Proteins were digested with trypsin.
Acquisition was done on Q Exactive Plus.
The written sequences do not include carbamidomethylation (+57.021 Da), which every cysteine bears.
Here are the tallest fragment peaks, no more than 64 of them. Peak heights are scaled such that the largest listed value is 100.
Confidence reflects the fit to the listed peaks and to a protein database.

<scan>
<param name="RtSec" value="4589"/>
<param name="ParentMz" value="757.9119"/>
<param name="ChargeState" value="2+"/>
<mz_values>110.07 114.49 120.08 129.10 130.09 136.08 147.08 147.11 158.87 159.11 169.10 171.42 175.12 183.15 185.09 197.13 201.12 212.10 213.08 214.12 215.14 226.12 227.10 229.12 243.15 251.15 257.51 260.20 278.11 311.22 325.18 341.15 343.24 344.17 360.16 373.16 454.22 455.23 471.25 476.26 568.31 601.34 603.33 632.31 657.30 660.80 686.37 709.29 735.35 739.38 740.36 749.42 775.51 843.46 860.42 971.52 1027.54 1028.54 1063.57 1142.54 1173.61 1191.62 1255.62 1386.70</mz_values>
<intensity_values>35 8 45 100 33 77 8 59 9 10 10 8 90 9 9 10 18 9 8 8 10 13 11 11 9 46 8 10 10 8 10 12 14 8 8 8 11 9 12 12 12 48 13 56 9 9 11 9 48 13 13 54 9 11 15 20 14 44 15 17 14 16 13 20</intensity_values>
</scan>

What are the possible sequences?
KNVEQNNLSDLIK
Conf.: confident, 99%

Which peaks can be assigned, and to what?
{"y1-H2O": 129.10, "y1": 147.11, "y1-NH3": 130.09, "b10": 1142.54, "y9-NH3": 1027.54, "y10": 1173.61, "b2-NH3": 226.12, "b11": 1255.62, "b4": 471.25, "b4-NH3": 454.22, "y2": 260.20, "b3-NH3": 325.18, "b2": 243.15}

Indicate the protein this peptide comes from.
RNA N(6)-adenosine-methyltransferase METTL16 (Mettl16, Q9CQG2), residues 144 to 156.

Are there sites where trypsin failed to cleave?
n = 1; after K1.

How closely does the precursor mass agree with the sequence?
Compared with the calculated m/z (757.9123), the error amounts to -0.5 ppm.

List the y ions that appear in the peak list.
y1, y2 and y10.